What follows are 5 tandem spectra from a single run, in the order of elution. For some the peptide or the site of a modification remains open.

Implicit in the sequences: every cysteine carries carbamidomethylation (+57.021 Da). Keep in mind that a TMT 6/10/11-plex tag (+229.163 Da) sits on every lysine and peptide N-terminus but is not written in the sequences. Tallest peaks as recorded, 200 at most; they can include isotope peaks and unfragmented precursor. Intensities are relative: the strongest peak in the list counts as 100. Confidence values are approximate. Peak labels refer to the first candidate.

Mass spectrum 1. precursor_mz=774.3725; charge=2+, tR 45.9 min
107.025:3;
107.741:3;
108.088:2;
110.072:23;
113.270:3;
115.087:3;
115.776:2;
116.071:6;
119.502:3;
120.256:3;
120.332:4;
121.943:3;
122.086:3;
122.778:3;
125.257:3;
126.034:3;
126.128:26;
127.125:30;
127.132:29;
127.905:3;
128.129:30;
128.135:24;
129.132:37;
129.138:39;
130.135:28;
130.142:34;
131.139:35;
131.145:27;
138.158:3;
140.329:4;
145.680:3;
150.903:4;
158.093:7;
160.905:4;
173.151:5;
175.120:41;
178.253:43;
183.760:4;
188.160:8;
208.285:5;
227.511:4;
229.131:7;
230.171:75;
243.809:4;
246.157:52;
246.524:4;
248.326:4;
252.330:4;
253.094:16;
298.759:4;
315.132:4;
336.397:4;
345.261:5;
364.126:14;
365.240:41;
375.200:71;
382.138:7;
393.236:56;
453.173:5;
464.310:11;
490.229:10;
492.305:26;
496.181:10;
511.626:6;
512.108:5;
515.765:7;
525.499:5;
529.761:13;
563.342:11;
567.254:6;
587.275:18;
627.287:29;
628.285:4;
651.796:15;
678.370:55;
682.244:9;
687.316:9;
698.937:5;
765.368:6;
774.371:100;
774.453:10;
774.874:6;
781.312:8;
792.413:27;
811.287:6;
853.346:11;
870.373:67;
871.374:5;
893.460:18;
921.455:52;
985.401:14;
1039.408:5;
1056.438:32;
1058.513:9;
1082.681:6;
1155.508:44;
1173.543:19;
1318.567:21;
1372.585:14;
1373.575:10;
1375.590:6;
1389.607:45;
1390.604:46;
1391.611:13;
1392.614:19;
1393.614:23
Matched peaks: 175.120 -> y(1) +R, 246.157 -> y(2) +A, 375.200 -> y(3) +E, 490.229 -> y(4) +D, 627.287 -> y(5) +H, 870.373 -> y(7) +NE, 985.401 -> y(8) +D, 1056.438 -> y(9) +A, 1155.508 -> y(10) +V, 393.236 -> b(1) +Y, 492.305 -> b(2) +V, 563.342 -> b(3) +A, 678.370 -> b(4) +D, 792.413 -> b(5) +N, 921.455 -> b(6) +E, 1058.513 -> b(7) +H, 529.761 -> b(7)++, 1173.543 -> b(8) +D, 587.275 -> b(8)++, 651.796 -> b(9)++ +E, 687.316 -> b(10)++ +A, 158.093 -> y(1)-NH3, 229.131 -> y(2)-NH3, 853.346 -> y(7)-NH3, 1039.408 -> y(9)-NH3, 365.240 -> a(1), 464.310 -> a(2), 893.460 -> a(6), 765.368 -> precursor-H2O++, 774.371 -> precursor++, 253.094 -> int HD, 364.126 -> int EHD-H2O, 382.138 -> int EHD, 453.173 -> int HDEA, 496.181 -> int DNEH, 110.072 -> imm. H, 230.171 -> cleaved tag, 126.128 -> tag reporter, 127.125 -> tag reporter, 127.132 -> tag reporter, 128.129 -> tag reporter, 128.135 -> tag reporter, 129.132 -> tag reporter, 129.138 -> tag reporter, 130.135 -> tag reporter, 130.142 -> tag reporter, 131.139 -> tag reporter, 131.145 -> tag reporter, 628.285 -> y(5) M+1, 774.874 -> precursor++ M+1, 871.374 -> y(7) M+1
Possible sequences:
1) YVADNEHDEAR (99%)

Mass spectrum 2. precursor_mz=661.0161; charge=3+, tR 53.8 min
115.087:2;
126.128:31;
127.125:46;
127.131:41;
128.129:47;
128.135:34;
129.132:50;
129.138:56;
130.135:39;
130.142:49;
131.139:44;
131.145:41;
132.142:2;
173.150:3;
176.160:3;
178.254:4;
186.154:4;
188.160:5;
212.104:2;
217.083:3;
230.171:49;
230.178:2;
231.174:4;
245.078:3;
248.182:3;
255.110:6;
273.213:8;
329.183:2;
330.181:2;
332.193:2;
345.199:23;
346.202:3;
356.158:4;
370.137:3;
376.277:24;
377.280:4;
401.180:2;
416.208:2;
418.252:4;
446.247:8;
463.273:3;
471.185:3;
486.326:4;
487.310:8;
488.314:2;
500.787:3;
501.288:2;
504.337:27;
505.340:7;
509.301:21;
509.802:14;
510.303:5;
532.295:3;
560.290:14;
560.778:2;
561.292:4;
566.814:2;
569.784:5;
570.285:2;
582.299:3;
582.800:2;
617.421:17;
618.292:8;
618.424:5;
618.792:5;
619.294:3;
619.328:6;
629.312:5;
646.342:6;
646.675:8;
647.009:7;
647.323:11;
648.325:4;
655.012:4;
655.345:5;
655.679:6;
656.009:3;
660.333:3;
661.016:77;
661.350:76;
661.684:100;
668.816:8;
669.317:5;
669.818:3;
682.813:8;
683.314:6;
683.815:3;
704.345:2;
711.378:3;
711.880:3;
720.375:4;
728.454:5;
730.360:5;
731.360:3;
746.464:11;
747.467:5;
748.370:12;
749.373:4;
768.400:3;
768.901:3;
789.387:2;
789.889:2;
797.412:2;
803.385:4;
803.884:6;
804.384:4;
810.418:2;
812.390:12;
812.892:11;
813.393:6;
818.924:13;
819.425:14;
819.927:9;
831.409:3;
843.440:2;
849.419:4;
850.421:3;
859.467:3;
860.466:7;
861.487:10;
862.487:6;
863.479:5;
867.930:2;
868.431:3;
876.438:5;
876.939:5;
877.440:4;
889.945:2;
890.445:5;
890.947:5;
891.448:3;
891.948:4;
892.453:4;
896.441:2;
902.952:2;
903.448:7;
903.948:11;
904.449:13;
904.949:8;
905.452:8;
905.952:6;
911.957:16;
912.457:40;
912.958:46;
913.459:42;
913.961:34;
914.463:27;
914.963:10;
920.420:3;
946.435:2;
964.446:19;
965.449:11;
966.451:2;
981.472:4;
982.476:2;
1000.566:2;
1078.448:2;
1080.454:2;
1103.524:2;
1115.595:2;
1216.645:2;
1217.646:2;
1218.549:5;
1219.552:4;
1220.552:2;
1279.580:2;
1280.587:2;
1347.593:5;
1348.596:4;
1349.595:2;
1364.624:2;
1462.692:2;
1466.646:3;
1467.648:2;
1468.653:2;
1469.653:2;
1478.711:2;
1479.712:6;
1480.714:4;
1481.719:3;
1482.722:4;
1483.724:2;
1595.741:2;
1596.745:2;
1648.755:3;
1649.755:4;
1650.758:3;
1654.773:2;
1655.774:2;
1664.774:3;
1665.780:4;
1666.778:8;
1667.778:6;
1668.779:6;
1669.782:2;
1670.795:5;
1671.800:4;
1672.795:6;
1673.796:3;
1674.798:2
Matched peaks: 376.277 -> y(1) +K, 504.337 -> y(2) +Q, 617.421 -> y(3) +I, 746.464 -> y(4) +E, 861.487 -> y(5) +D, 509.301 -> y(6)++ +R, 566.814 -> y(7)++ +D, 711.378 -> y(10)++ +STT, 768.400 -> y(11)++ +N, 818.924 -> y(12)++ +T, 345.199 -> b(1) +D, 446.247 -> b(2) +T, 560.290 -> b(3) +N, 647.323 -> b(4) +S, 748.370 -> b(5) +T, 849.419 -> b(6) +T, 964.446 -> b(7) +D, 560.778 -> b(8)++ +R, 618.292 -> b(9)++ +D, 1364.624 -> b(10) +E, 682.813 -> b(10)++, 803.385 -> b(12)++ +IQ, 486.326 -> y(2)-H2O, 487.310 -> y(2)-NH3, 728.454 -> y(4)-H2O, 1000.566 -> y(6)-NH3, 500.787 -> y(6)-NH3++, 1115.595 -> y(7)-NH3, 1216.645 -> y(8)-NH3, 810.418 -> y(12)-NH3++, 629.312 -> b(4)-H2O, 730.360 -> b(5)-H2O, 831.409 -> b(6)-H2O, 946.435 -> b(7)-H2O, 1103.524 -> b(8)-NH3, 1218.549 -> b(9)-NH3, 1347.593 -> b(10)-NH3, 418.252 -> a(2), 532.295 -> a(3), 619.328 -> a(4), 720.375 -> a(5), 655.012 -> precursor-H2O+++, 655.345 -> precursor-NH3+++, 661.016 -> precursor+++, 217.083 -> int TD, 245.078 -> int DE, 401.180 -> int RDE, 230.171 -> cleaved tag, 126.128 -> tag reporter, 127.125 -> tag reporter, 127.131 -> tag reporter, 128.129 -> tag reporter, 128.135 -> tag reporter, 129.132 -> tag reporter, 129.138 -> tag reporter, 130.135 -> tag reporter, 130.142 -> tag reporter, 131.139 -> tag reporter, 131.145 -> tag reporter, 132.142 -> tag reporter M+1, 231.174 -> cleaved tag M+1, 346.202 -> b(1) M+1, 377.280 -> y(1) M+1, 488.314 -> y(2)-NH3 M+1, 501.288 -> y(6)-NH3++ M+1, 505.340 -> y(2) M+1, 509.802 -> y(6)++ M+1, 510.303 -> y(6)++ M+2, 561.292 -> b(3) M+1, 618.424 -> y(3) M+1, 618.792 -> b(9)++ M+1, 619.294 -> b(9)++ M+2, 648.325 -> b(4) M+1, 655.679 -> precursor-NH3+++ M+1, 656.009 -> precursor-NH3+++ M+2, 661.350 -> precursor+++ M+1, 661.684 -> precursor+++ M+2, 683.314 -> b(10)++ M+1, 683.815 -> b(10)++ M+2, 711.880 -> y(10)++ M+1, 731.360 -> b(5)-H2O M+1, 747.467 -> y(4) M+1, 749.373 -> b(5) M+1, 768.901 -> y(11)++ M+1, 803.884 -> b(12)++ M+1, 804.384 -> b(12)++ M+2, 819.425 -> y(12)++ M+1, 819.927 -> y(12)++ M+2, 850.421 -> b(6) M+1, 862.487 -> y(5) M+1, 965.449 -> b(7) M+1, 966.451 -> b(7) M+2, 1217.646 -> y(8)-NH3 M+1, 1219.552 -> b(9)-NH3 M+1, 1220.552 -> b(9)-NH3 M+2, 1348.596 -> b(10)-NH3 M+1, 1349.595 -> b(10)-NH3 M+2
Possible sequences:
1) DTNSTTDRDEIQK (99%)

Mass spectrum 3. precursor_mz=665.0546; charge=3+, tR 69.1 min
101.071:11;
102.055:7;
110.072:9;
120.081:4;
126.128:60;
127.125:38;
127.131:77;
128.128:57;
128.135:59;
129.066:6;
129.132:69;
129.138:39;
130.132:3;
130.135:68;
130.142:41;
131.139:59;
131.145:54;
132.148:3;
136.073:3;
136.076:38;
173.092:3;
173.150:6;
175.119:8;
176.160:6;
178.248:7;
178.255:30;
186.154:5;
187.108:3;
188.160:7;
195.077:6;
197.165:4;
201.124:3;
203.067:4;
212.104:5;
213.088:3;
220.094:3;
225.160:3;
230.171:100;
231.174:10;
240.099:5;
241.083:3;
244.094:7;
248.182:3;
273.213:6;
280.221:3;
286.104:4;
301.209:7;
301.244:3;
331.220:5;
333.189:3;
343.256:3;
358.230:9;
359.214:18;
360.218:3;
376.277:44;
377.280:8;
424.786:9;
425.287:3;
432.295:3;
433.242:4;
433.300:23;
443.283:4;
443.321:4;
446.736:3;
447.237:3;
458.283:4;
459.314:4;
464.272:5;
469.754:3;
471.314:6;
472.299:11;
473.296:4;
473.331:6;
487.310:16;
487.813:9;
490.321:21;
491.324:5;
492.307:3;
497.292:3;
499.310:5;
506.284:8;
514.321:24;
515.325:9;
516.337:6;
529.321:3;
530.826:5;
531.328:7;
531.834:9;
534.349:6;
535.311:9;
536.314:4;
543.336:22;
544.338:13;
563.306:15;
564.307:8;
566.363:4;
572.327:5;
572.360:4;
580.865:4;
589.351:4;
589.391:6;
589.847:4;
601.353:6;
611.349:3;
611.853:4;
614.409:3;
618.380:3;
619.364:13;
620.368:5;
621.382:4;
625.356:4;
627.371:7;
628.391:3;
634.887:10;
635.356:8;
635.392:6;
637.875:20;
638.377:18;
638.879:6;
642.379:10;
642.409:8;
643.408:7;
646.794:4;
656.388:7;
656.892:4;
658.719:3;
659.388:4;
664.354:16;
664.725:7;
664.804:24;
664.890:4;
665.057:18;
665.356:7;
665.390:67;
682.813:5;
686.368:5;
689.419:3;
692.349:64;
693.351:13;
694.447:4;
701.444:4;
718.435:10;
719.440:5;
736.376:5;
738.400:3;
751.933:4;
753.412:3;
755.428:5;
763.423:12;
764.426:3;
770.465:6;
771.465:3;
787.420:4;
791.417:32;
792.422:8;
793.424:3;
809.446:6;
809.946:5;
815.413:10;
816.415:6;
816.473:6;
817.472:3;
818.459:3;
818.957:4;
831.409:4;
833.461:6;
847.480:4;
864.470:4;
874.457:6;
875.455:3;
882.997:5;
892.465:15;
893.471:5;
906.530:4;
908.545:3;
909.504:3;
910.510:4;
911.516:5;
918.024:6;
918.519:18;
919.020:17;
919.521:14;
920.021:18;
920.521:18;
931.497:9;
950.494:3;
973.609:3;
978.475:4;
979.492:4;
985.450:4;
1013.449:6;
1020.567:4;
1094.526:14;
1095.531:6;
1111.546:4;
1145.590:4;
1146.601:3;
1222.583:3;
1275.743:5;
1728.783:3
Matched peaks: 376.277 -> y(1) +K, 433.300 -> y(2) +G, 490.321 -> y(3) +G, 619.364 -> y(4) +E, 718.435 -> y(5) +V, 833.461 -> y(6) +D, 973.609 -> b(5), 487.310 -> b(5)++, 530.826 -> b(6)++ +S, 637.875 -> b(8)++ +VD, 751.933 -> b(10)++ +VE, 473.296 -> y(3)-NH3, 601.353 -> y(4)-H2O, 658.719 -> precursor-H2O+++, 664.725 -> precursor+++, 102.055 -> imm. E, 230.171 -> cleaved tag, 126.128 -> tag reporter, 127.125 -> tag reporter, 127.131 -> tag reporter, 128.128 -> tag reporter, 128.135 -> tag reporter, 129.132 -> tag reporter, 129.138 -> tag reporter, 130.132 -> tag reporter, 130.135 -> tag reporter, 130.142 -> tag reporter, 131.139 -> tag reporter, 131.145 -> tag reporter, 132.148 -> tag reporter M+1, 231.174 -> cleaved tag M+1, 377.280 -> y(1) M+1, 487.813 -> b(5)++ M+1, 491.324 -> y(3) M+1, 531.328 -> b(6)++ M+1, 531.834 -> b(6)++ M+2, 620.368 -> y(4) M+1, 638.377 -> b(8)++ M+1, 638.879 -> b(8)++ M+2, 665.057 -> precursor+++ M+1, 719.440 -> y(5) M+1
Possible sequences:
1) KITGDSVDVEGGK with an M+1 precursor (90%)

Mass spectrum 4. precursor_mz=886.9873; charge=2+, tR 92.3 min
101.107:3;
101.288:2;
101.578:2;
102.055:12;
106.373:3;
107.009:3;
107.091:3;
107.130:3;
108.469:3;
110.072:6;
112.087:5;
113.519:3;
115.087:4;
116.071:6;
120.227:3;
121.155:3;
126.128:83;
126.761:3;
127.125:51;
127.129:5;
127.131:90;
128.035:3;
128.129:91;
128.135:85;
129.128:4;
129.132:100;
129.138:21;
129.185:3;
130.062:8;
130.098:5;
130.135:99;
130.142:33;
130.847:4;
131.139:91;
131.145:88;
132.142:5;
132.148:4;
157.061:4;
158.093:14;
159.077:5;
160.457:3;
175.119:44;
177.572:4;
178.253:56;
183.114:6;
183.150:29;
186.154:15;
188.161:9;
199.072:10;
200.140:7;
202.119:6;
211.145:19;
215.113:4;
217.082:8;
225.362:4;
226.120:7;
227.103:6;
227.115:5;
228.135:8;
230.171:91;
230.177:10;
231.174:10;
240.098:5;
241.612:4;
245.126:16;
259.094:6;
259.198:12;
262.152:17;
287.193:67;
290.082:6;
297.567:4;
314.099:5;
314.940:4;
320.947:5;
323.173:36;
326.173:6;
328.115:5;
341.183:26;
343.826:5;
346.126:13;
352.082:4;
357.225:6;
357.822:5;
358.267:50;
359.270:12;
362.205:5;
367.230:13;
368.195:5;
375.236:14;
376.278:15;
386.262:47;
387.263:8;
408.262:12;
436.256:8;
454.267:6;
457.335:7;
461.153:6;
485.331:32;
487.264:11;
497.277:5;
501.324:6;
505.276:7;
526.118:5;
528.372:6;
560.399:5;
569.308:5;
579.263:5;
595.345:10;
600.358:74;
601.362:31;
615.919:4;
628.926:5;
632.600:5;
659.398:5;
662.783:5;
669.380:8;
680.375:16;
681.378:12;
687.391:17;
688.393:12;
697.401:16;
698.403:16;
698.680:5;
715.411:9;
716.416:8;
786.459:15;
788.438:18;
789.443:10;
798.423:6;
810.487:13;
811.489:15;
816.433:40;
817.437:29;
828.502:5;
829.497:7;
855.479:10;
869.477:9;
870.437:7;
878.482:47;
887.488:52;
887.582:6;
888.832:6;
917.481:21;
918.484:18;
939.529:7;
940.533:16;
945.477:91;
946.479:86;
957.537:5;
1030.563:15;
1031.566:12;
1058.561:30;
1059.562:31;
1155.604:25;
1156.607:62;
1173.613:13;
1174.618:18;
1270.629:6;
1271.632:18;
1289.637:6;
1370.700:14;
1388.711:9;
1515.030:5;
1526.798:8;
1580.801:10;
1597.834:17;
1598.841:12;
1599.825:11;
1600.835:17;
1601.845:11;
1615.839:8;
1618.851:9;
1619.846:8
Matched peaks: 175.119 -> y(1) +R, 262.152 -> y(2) +S, 375.236 -> y(3) +I, 715.411 -> y(6) +P(+15.99)LN, 828.502 -> y(7) +L, 957.537 -> y(8) +E, 1173.613 -> y(10) +SE, 287.193 -> b(1) +G, 386.262 -> b(2) +V, 485.331 -> b(3) +V, 600.358 -> b(4) +D, 687.391 -> b(5) +S, 816.433 -> b(6) +E, 945.477 -> b(7) +E, 1058.561 -> b(8) +L, 158.093 -> y(1)-NH3, 245.126 -> y(2)-NH3, 357.225 -> y(3)-H2O, 697.401 -> y(6)-H2O, 810.487 -> y(7)-H2O, 939.529 -> y(8)-H2O, 1155.604 -> y(10)-H2O, 1270.629 -> y(11)-H2O, 669.380 -> b(5)-H2O, 798.423 -> b(6)-H2O, 259.198 -> a(1), 358.267 -> a(2), 457.335 -> a(3), 659.398 -> a(5), 788.438 -> a(6), 917.481 -> a(7), 1030.563 -> a(8), 199.072 -> int SE-H2O, 200.140 -> int LN-CO, 217.082 -> int SE, 228.135 -> int LN, 259.094 -> int EE, 328.115 -> int SEE-H2O, 341.183 -> int P(+15.99)LN, 346.126 -> int SEE, 454.267 -> int LP(+15.99)LN, 461.153 -> int DSEE, 102.055 -> imm. E, 112.087 -> imm. R-NH3, 230.171 -> cleaved tag, 126.128 -> tag reporter, 127.125 -> tag reporter, 127.129 -> tag reporter, 127.131 -> tag reporter, 128.129 -> tag reporter, 128.135 -> tag reporter, 129.128 -> tag reporter, 129.132 -> tag reporter, 129.138 -> tag reporter, 130.135 -> tag reporter, 130.142 -> tag reporter, 131.139 -> tag reporter, 131.145 -> tag reporter, 132.142 -> tag reporter M+1, 132.148 -> tag reporter M+1, 231.174 -> cleaved tag M+1, 359.270 -> a(2) M+1, 387.263 -> b(2) M+1, 601.362 -> b(4) M+1, 688.393 -> b(5) M+1, 716.416 -> y(6) M+1, 789.443 -> a(6) M+1, 817.437 -> b(6) M+1, 918.484 -> a(7) M+1, 946.479 -> b(7) M+1, 1031.566 -> a(8) M+1, 1059.562 -> b(8) M+1, 1174.618 -> y(10) M+1
Possible sequences:
1) GVVDSEELP(+15.99)LNISR (60%)
2) another sequence or form (40%)

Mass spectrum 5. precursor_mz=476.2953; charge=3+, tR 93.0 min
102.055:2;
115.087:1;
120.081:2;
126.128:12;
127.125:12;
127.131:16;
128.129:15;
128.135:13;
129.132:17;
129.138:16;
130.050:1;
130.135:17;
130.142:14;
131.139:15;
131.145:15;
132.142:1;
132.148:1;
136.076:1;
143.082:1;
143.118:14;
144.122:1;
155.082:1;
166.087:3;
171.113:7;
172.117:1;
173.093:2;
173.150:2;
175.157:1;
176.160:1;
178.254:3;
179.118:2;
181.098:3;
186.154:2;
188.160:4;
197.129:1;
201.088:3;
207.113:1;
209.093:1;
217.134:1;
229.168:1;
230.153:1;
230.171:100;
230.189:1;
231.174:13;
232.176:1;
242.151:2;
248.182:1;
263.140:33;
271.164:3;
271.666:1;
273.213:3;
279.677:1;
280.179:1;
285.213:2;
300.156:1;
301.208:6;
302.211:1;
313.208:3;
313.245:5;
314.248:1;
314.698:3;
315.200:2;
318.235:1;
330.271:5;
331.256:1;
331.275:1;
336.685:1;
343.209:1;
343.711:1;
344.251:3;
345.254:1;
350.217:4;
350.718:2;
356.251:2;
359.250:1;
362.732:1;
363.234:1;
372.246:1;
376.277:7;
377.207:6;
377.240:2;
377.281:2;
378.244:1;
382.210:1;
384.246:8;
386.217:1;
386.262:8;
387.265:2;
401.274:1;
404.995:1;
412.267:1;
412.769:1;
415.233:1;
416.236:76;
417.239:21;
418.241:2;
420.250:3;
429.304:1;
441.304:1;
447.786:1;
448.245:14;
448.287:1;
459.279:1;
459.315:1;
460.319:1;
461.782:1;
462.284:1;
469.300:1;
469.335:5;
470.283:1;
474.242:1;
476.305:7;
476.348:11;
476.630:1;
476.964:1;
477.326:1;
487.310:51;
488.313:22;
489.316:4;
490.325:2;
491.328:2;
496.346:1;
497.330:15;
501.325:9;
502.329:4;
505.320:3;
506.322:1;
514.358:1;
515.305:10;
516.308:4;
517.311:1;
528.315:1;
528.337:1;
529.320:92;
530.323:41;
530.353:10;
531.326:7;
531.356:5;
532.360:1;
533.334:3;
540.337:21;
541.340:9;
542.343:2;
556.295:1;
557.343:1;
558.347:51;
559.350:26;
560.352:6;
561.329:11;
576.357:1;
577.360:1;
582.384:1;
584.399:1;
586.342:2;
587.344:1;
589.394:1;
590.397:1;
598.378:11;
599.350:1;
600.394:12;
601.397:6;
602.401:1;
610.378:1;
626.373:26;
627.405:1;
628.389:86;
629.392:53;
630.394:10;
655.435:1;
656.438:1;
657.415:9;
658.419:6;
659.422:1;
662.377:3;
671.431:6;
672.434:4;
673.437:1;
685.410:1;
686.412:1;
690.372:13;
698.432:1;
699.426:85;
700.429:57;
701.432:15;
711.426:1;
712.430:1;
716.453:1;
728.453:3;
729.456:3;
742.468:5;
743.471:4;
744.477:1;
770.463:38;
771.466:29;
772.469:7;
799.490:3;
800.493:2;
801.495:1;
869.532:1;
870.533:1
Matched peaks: 376.277 -> y(1) +K, 487.310 -> y(2) +E(-18.01), 558.347 -> y(3) +A, 279.677 -> y(3)++, 657.415 -> y(4) +V, 728.453 -> y(5) +A, 799.490 -> y(6) +A, 301.208 -> b(1) +A, 416.236 -> b(2) +D, 529.320 -> b(3) +L, 628.389 -> b(4) +V, 699.426 -> b(5) +A, 770.463 -> b(6) +A, 869.532 -> b(7) +V, 359.250 -> y(1)-NH3, 469.300 -> y(2)-H2O, 540.337 -> y(3)-H2O, 271.164 -> y(3)-NH3++, 711.426 -> y(5)-NH3, 610.378 -> b(4)-H2O, 273.213 -> a(1), 501.325 -> a(3), 600.394 -> a(4), 671.431 -> a(5), 742.468 -> a(6), 115.087 -> int AA-CO, 143.082 -> int AA, 143.118 -> int VA-CO, 171.113 -> int VA, 242.151 -> int VAA, 230.171 -> cleaved tag, 126.128 -> tag reporter, 127.125 -> tag reporter, 127.131 -> tag reporter, 128.129 -> tag reporter, 128.135 -> tag reporter, 129.132 -> tag reporter, 129.138 -> tag reporter, 130.135 -> tag reporter, 130.142 -> tag reporter, 131.139 -> tag reporter, 131.145 -> tag reporter, 132.142 -> tag reporter M+1, 132.148 -> tag reporter M+1, 144.122 -> int VA-CO M+1, 172.117 -> int VA M+1, 231.174 -> cleaved tag M+1, 232.176 -> cleaved tag M+2, 271.666 -> y(3)-NH3++ M+1, 280.179 -> y(3)++ M+1, 302.211 -> b(1) M+1, 377.281 -> y(1) M+1, 417.239 -> b(2) M+1, 418.241 -> b(2) M+2, 488.313 -> y(2) M+1, 489.316 -> y(2) M+2, 502.329 -> a(3) M+1, 530.323 -> b(3) M+1, 531.326 -> b(3) M+2, 541.340 -> y(3)-H2O M+1, 542.343 -> y(3)-H2O M+2, 559.350 -> y(3) M+1, 560.352 -> y(3) M+2, 601.397 -> a(4) M+1, 602.401 -> a(4) M+2, 629.392 -> b(4) M+1, 630.394 -> b(4) M+2, 658.419 -> y(4) M+1, 659.422 -> y(4) M+2, 672.434 -> a(5) M+1, 673.437 -> a(5) M+2, 700.429 -> b(5) M+1, 701.432 -> b(5) M+2, 712.430 -> y(5)-NH3 M+1, 729.456 -> y(5) M+1, 743.471 -> a(6) M+1, 744.477 -> a(6) M+2, 771.466 -> b(6) M+1, 772.469 -> b(6) M+2, 800.493 -> y(6) M+1, 801.495 -> y(6) M+2, 870.533 -> b(7) M+1
Possible sequences:
1) ADLVAAVAE(-18.01)K (90%)

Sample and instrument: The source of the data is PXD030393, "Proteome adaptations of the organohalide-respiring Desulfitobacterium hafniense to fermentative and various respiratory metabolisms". Sampled organism(s): Desulfitobacterium hafniense DCB-2. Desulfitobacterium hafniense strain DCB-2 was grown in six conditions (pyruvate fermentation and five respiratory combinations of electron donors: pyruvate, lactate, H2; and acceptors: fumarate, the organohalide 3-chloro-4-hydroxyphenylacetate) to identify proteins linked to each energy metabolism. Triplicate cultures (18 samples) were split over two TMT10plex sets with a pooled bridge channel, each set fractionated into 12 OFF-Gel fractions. Experimental condition: strain: DCB-2; material: cells; extract: OFF-Gel peptide fraction; fraction: 01. The protease used was trypsin. Recorded with HCD fragmentation (instrument: Orbitrap Fusion Lumos).